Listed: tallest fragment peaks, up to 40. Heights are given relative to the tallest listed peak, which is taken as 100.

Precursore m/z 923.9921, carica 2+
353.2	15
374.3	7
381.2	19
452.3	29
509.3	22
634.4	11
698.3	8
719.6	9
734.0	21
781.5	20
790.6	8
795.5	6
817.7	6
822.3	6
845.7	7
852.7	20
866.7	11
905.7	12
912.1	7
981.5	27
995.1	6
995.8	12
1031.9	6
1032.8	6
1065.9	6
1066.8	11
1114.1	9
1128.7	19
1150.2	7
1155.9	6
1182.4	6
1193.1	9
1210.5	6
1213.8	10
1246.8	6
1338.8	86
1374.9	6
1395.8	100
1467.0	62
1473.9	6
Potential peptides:
#1 (+26.02)-IGAIAGPLFEAFMEGAVK (85%)
Monoisotopic mass: 1845.9699 Da
Precursor mass error: -0.1 ppm
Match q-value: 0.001
Source protein: Acetyl-coenzyme A synthetase (acsA, P39062)
Taxon: Bacillus subtilis
Residues whose order the peaks leave open: I1-A3, P7-L8, M13-E14, G15-K18
Peak assignments:
353.2	15 (a4)
374.3	7 (y4)
381.2	19 (b4)
452.3	29 (b5)
509.3	22 (b6)
634.4	11 (y6)
698.3	8 (y13^2)
719.6	9 (b8)
734.0	21 (y14^2)
781.5	20 (y7)
790.6	8 (y15^2)
795.5	6 (n/a)
817.7	6 (n/a)
822.3	6 (n/a)
845.7	7 (y17-H2O^2)
852.7	20 (y8)
866.7	11 (b9)
905.7	12 (n/a)
912.1	7 (n/a)
981.5	27 (y9)
995.1	6 (n/a)
995.8	12 (b10)
1031.9	6 (n/a)
1032.8	6 (n/a)
1065.9	6 (n/a)
1066.8	11 (b11)
1114.1	9 (n/a)
1128.7	19 (y10)
1150.2	7 (n/a)
1155.9	6 (n/a)
1182.4	6 (n/a)
1193.1	9 (n/a)
1210.5	6 (n/a)
1213.8	10 (b12)
1246.8	6 (n/a)
1338.8	86 (y12)
1374.9	6 (n/a)
1395.8	100 (y13)
1467.0	62 (y14)
1473.9	6 (b14)

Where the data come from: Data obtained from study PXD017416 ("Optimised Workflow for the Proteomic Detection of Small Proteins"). The specimen is from Bacillus subtilis subsp. subtilis str. 168. The sample: strain: 168 trp+; material: cells; extract: trypsin digest; method: LTQ Orbitrap Elite, CID. The protease here was trypsin. Dissociation method: CID. Fragment masses are of low resolution, good to about 0.5 m/z.